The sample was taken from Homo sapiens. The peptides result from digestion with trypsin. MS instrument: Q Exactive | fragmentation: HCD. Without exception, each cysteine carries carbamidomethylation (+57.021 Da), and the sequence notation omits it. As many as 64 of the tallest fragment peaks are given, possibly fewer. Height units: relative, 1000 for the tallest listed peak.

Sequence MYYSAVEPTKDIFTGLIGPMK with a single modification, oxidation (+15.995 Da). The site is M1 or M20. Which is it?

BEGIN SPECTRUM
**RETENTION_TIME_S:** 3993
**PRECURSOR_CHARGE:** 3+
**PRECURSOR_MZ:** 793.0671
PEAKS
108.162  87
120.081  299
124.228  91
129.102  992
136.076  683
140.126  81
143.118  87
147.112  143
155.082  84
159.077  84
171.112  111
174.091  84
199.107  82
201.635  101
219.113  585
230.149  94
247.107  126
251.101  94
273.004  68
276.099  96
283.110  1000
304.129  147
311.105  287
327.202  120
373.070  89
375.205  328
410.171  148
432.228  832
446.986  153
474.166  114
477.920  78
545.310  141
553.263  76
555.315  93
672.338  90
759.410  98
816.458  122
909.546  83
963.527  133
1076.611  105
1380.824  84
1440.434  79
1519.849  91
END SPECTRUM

ion(s): b2 at 311.105, y3 at 375.205 and y4 at 432.228 | fits: M1 | does not fit: M20. M(ox)YYSAVEPTKDIFTGLIGPMK, with M1 as the site.

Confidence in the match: 99%
Peak annotations:
- 147.11: y1
- 375.21: y3
- 432.23: y4
- 545.31: y5
- 816.46: y8
- 963.53: y9
- 1076.61: y10
- 759.41: y14²⁺
- 311.11: b2
- 474.17: b3
- 129.10: y1-H2O
- 247.11: b2-CH4SO
- 410.17: b3-CH4SO
- 283.11: a2
- 143.12: internal-AV-CO
- 155.08: internal-GP
- 159.08: internal-SA
- 171.11: internal-AV
- 199.11: internal-PT
- 230.15: internal-TK
- 251.10: internal-YS
- 327.20: internal-PTK
- 120.08: imm(F)
- 136.08: imm(Y)